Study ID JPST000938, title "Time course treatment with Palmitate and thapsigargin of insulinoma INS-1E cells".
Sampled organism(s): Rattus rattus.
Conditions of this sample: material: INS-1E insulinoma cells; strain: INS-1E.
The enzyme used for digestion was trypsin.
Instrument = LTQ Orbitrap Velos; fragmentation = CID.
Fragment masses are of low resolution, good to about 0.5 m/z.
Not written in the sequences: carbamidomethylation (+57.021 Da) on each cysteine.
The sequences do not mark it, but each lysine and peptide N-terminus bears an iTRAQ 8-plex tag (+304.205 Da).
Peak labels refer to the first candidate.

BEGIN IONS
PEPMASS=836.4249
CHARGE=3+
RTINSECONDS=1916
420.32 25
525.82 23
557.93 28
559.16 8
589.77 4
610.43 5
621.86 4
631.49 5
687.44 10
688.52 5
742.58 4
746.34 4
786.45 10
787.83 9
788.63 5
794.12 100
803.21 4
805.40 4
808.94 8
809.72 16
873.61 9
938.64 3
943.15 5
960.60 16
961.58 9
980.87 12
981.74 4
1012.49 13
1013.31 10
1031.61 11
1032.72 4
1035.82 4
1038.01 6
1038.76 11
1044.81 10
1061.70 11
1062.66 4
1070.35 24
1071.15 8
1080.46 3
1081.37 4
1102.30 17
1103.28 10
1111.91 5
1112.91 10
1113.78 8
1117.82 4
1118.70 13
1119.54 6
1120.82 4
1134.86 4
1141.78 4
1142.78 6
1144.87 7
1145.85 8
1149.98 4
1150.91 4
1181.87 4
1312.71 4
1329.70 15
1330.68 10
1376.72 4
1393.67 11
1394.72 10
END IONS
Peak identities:
687.44 → y6
786.45 → y7 +V
873.61 → y8 +S
960.60 → y9 +S
1031.61 → y10 +A
1118.70 → y11 +S
1393.67 → y13 +QM(ox)
1044.81 → y16^2+ +M(ox)KD
420.32 → b1 +D
557.93 → b4^2+ +M(ox)KD
621.86 → b5^2+ +Q
1376.72 → y13-NH3
808.94 → b9-H2O^2+
688.52 → y6 13C
961.58 → y9 13C
1032.72 → y10 13C
1119.54 → y11 13C
1394.72 → y13 13C
Possible sequences:
1. DM(ox)KDQM(ox)SASSVQALAER	firm, 99%
Mods: oxidation on M2 and oxidation on M6
Molecular formula: C88[13C]14H175N29[15N]2O37S2
Share of listed intensity explained: 30%
Cleavages seen: 9 of 16
From protein: Syntaxin-6 (Stx6, Q63635)
Measured neutral mass: 2506.253 Da
Order taken from the database: M2-D4, Q12-R17